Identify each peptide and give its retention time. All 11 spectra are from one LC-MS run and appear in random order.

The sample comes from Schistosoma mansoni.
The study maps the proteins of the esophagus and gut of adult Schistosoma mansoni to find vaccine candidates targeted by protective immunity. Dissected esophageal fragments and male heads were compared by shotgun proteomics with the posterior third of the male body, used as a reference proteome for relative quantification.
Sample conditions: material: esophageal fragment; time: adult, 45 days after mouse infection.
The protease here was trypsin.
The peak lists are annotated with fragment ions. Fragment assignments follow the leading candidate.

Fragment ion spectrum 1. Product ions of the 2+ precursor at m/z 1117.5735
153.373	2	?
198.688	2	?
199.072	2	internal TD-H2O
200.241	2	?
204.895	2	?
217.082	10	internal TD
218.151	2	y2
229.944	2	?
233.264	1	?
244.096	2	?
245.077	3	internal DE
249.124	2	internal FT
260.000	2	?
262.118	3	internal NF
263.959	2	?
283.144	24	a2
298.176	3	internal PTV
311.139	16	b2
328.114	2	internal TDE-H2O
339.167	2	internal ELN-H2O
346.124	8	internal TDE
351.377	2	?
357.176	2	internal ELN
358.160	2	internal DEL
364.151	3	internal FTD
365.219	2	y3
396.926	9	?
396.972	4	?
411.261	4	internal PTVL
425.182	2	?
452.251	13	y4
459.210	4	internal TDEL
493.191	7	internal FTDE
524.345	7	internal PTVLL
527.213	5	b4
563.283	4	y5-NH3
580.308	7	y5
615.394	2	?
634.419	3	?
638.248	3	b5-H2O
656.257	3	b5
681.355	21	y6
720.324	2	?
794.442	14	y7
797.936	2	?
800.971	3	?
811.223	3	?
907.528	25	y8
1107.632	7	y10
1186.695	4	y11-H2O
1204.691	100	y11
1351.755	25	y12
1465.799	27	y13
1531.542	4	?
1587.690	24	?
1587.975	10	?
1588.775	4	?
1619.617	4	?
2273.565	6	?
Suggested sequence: YFTDELNFPTVLLTQSFAK
Estimated confidence: very high
RT: 83.7 min

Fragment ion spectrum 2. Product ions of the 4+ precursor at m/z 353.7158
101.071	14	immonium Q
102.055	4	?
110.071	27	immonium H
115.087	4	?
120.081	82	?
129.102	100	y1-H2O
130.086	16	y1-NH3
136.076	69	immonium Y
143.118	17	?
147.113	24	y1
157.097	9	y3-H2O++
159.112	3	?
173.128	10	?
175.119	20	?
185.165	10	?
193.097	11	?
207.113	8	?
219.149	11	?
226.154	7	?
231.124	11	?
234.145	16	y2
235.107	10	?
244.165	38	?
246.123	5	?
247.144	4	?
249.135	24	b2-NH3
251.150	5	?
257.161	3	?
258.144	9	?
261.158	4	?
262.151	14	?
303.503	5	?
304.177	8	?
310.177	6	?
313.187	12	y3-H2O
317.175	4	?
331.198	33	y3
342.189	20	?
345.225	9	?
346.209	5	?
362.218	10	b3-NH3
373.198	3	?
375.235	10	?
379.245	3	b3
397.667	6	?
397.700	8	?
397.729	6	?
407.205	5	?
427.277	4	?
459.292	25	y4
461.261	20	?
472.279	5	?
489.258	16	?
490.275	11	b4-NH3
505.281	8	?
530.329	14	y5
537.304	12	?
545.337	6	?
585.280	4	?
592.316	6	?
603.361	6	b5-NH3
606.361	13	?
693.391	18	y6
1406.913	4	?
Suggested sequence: KHIQLVYAKPSK
Estimated confidence: very high
RT: 27.0 min

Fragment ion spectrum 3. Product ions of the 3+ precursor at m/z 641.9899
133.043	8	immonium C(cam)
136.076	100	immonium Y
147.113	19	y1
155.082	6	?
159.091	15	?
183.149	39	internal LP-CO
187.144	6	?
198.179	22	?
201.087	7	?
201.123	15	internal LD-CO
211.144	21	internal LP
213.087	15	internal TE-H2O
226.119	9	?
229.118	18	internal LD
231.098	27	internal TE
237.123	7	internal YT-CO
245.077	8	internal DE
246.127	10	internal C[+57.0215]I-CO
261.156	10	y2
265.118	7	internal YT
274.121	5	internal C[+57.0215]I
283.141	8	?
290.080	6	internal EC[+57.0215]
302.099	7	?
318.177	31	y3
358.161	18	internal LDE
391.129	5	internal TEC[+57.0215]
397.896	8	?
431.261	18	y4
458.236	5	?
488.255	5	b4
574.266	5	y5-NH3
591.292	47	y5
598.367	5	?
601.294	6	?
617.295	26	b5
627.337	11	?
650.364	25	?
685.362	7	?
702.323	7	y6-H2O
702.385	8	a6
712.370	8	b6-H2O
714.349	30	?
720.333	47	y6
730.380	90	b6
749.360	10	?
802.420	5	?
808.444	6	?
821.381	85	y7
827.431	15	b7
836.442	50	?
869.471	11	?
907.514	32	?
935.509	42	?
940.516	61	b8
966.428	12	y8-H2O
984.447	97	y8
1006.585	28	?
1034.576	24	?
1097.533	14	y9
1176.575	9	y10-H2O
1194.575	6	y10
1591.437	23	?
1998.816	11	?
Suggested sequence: MKLDELPIYTEC[+57.0215]IGNK
Estimated confidence: very high
RT: 56.9 min

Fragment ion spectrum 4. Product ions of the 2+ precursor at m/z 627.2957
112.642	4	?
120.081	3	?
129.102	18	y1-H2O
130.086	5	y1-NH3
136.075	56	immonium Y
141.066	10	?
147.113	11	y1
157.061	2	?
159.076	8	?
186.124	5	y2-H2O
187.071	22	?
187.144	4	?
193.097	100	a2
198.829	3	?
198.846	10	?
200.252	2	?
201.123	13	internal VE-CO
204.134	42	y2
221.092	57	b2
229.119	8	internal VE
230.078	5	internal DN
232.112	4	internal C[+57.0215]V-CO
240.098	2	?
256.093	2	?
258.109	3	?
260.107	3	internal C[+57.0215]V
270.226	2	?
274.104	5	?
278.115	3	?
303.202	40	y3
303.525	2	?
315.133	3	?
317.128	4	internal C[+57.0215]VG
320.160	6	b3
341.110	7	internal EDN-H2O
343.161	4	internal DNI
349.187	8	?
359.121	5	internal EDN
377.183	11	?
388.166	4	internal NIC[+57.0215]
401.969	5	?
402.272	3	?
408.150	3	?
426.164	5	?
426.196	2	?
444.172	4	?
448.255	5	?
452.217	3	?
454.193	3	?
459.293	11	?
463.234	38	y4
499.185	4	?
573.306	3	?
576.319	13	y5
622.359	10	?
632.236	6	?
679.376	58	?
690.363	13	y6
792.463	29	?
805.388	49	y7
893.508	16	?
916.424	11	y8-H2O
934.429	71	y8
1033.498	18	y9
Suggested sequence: GYVEDNIC[+57.0215]VGK
Estimated confidence: very high
Likely co-fragmented peptide: ADSSTIGYGVVGK (2+), giving b2 (187.071) | b3 (274.104) | y4 (402.272) | y5 (459.293) | y6 (622.359) | y7 (679.376) | y8 (792.463) | y9 (893.508)
RT: 38.0 min

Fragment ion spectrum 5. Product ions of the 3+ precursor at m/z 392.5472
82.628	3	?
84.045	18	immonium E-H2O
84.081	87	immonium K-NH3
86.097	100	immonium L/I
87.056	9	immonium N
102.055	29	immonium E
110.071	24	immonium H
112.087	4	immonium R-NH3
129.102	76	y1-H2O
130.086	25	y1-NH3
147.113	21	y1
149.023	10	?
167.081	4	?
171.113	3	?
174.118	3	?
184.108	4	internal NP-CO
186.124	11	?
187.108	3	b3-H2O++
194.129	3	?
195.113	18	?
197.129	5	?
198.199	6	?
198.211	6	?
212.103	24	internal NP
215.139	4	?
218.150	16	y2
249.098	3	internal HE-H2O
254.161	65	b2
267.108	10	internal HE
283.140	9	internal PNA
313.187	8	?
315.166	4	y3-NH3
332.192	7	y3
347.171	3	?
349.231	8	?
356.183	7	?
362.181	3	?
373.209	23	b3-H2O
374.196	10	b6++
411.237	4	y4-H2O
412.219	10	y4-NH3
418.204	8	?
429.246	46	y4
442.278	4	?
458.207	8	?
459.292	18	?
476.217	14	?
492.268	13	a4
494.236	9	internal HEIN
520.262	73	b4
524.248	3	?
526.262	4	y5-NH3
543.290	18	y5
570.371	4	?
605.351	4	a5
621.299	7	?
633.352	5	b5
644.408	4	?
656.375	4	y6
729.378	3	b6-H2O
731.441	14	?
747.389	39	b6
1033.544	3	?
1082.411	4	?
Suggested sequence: RPHEINPNAK
Estimated confidence: very high
RT: 16.8 min

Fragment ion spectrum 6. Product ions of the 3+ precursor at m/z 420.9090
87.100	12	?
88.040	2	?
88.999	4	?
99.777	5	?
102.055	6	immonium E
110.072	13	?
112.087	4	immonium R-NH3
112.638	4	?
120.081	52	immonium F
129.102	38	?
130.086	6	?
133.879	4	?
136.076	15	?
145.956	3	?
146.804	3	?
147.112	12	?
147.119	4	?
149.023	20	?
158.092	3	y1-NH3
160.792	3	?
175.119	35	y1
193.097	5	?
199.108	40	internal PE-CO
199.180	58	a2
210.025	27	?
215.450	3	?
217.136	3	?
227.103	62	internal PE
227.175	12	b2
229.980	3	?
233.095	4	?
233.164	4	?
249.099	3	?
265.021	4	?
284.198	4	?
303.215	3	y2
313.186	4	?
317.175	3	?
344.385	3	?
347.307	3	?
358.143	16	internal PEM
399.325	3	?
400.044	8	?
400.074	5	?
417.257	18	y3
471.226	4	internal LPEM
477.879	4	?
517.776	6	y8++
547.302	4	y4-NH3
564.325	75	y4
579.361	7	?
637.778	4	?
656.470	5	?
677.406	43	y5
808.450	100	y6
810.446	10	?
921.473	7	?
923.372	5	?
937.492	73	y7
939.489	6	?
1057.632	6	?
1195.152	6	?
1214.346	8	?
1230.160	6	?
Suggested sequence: ILPEMIFNKR
Estimated confidence: very high
RT: 48.2 min

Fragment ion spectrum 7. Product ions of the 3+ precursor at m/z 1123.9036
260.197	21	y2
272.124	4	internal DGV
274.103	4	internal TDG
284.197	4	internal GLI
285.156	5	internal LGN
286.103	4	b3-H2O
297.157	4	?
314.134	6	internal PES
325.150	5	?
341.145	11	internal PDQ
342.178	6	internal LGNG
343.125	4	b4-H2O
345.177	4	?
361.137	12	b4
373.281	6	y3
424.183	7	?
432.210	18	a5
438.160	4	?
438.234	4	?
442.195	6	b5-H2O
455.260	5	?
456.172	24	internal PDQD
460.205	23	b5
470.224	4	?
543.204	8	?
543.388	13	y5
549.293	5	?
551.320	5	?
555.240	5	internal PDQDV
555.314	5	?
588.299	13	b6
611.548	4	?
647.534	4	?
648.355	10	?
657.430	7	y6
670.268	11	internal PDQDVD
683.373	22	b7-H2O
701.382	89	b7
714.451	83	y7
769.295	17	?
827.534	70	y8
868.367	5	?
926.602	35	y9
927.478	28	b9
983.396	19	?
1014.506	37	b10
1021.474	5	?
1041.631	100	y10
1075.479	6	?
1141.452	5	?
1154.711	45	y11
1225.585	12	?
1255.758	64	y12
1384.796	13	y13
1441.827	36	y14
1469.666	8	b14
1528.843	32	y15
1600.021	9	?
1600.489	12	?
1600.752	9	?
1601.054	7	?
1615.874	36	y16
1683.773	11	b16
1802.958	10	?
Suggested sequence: STDGVKLPESPDQDVDASSGETIDVLGNGLIIK
Estimated confidence: very high
RT: 66.5 min

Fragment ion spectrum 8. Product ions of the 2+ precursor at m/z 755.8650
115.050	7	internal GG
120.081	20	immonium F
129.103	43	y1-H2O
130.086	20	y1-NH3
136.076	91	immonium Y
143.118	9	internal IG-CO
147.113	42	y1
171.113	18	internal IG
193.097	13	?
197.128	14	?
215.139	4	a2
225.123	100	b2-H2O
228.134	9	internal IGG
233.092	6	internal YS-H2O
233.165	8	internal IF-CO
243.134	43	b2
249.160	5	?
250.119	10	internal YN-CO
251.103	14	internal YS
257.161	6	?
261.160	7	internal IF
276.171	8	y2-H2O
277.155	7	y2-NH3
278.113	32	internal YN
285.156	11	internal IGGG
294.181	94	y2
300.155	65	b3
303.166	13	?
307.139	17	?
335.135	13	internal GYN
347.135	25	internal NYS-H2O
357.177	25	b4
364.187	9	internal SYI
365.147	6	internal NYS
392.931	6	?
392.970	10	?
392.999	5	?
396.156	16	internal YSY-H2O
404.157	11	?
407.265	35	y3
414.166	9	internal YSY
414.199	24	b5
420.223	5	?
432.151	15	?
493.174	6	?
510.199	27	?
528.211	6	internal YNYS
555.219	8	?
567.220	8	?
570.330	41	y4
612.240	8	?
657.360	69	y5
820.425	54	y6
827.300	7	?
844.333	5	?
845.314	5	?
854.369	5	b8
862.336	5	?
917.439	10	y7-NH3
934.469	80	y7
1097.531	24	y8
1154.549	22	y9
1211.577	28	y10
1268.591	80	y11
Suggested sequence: [+42.0106]-SIGGGYNYSYIFK
Estimated confidence: very high
RT: 71.5 min

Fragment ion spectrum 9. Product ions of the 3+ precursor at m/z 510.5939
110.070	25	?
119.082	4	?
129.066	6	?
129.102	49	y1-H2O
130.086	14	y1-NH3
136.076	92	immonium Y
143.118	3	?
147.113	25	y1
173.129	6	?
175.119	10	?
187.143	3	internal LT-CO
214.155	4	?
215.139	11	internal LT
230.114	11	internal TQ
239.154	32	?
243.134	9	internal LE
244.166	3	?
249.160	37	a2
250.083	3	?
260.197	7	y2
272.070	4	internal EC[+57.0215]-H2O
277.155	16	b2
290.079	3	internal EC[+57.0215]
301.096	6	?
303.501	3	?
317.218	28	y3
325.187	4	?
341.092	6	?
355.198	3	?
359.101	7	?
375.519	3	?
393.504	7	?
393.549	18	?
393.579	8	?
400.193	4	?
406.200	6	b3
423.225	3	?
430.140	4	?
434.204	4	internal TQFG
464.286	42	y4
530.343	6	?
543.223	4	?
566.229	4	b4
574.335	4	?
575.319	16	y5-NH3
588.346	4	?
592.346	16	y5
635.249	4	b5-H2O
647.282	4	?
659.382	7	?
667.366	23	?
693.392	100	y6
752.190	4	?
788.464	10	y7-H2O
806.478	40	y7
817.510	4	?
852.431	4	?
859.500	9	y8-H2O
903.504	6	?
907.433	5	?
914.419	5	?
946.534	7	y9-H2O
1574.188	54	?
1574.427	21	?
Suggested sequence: YLEC[+57.0215]SALTQFGLK
Estimated confidence: very high
RT: 60.2 min

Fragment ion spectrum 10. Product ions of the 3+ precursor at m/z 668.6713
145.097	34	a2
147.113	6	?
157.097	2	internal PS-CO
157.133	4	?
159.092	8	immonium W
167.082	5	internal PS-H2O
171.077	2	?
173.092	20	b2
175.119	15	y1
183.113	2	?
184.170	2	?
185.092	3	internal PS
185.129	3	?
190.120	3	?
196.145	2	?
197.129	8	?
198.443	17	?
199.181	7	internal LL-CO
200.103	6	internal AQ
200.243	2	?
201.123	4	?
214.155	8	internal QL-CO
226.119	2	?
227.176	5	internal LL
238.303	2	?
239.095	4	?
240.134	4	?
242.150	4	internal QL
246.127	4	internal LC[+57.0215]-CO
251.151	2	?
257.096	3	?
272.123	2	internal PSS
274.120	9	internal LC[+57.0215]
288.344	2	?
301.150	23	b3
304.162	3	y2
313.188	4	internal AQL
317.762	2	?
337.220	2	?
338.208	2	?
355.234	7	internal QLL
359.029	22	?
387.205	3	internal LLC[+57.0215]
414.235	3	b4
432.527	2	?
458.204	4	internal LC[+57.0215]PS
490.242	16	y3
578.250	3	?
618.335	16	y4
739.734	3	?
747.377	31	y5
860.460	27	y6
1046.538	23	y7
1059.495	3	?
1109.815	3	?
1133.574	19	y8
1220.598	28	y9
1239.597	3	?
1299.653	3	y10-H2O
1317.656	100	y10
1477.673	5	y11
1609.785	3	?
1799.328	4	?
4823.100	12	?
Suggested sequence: TAQLLC[+57.0215]PSSWIEKWER
Estimated confidence: very high
RT: 67.6 min

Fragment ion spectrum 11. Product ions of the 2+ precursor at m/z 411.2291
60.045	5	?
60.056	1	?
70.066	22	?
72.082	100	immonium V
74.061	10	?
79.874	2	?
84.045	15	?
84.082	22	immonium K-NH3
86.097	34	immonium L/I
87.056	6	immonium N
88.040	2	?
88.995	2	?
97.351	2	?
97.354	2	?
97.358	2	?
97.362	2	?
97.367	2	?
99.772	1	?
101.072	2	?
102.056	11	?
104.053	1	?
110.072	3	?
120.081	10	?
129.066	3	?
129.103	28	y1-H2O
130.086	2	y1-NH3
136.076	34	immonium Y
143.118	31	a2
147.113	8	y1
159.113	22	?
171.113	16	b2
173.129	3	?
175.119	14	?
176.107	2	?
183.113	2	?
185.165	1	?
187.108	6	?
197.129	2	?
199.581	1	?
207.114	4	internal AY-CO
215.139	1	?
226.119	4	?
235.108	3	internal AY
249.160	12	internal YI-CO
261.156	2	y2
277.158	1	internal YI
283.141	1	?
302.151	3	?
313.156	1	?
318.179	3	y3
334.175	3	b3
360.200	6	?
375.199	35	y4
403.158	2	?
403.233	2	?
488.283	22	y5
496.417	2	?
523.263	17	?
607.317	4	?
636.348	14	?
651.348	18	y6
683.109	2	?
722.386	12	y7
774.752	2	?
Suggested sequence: VAYIGGNK
Estimated confidence: very high
RT: 24.6 min